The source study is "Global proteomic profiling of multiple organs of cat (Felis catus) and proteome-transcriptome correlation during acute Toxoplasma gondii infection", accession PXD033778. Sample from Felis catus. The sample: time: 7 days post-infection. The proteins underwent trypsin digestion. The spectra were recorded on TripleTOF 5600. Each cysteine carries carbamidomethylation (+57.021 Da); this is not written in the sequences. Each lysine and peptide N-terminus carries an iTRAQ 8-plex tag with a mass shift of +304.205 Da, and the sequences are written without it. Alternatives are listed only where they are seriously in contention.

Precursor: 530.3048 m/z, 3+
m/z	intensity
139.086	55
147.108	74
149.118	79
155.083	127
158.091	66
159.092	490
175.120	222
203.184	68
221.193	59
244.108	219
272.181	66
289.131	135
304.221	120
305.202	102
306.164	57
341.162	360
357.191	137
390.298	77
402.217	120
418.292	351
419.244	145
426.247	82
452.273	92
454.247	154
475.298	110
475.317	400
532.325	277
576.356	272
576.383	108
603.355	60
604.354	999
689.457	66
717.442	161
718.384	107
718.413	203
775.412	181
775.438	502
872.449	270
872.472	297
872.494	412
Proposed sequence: LGELPGWILMR, confident, 99%
PTMs: only the fixed ones
Formula: C67[13C]7H121N18[15N]O17S
Theoretical neutral mass: 1587.9114 Da
Matched intensity: 73%
Bonds covered: 10 of 10
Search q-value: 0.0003
Source protein: ATP synthase F(0) complex subunit f, mitochondrial (ATP5MF, A0ABI7WET9)
Protein positions: 65-75
Observed mass: 1587.893 Da
Fragment annotation:
b3 604.354
y6 775.438
imm. W 159.092
b2 475.317
PGW internal 341.162
b1 418.292
y7 872.472
y4 532.325
a3 576.356
y1 175.120
GW internal 244.108
y5 718.413
b4 717.442
LPGW internal 454.247
y3 419.244
GWI internal 357.191
y2-NH3 289.131
PG internal 155.083
y3-NH3 402.217
a1 390.298
y1-NH3 158.091
y2 306.164